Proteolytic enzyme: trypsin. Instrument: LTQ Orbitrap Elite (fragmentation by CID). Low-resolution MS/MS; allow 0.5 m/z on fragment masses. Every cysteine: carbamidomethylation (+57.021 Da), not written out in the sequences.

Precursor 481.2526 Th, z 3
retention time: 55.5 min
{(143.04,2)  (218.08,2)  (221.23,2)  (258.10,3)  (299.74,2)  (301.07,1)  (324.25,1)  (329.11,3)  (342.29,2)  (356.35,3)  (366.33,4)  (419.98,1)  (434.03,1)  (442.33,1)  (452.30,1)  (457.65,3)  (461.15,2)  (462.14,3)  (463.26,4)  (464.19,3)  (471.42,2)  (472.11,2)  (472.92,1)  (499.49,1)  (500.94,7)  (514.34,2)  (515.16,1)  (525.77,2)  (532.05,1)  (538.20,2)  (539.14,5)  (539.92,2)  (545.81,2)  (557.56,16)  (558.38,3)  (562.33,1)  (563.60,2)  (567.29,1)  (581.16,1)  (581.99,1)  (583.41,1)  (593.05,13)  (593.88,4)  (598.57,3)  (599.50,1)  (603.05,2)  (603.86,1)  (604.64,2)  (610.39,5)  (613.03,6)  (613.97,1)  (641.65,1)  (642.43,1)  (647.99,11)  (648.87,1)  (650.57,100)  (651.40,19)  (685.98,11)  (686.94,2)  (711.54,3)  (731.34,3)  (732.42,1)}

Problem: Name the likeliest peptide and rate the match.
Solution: AADALRLPDWDAK
Conf.: 99%
Runners-up: n/a

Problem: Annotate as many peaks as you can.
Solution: y(2) +AK (218.08); y(6) (731.34); y(8)^2 +RL (500.94); y(9)^2 +L (557.56); y(10)^2 +A (593.05); y(11)^2 +D (650.57); y(12)^2 +A (685.98); b(2) +AA (143.04); b(3) +D (258.10); b(4) +A (329.11); b(7) +LRL (711.54); b(7)^2 (356.35); b(11)^2 (613.03); b(12)^2 +A (647.99); y(6)+i (732.42)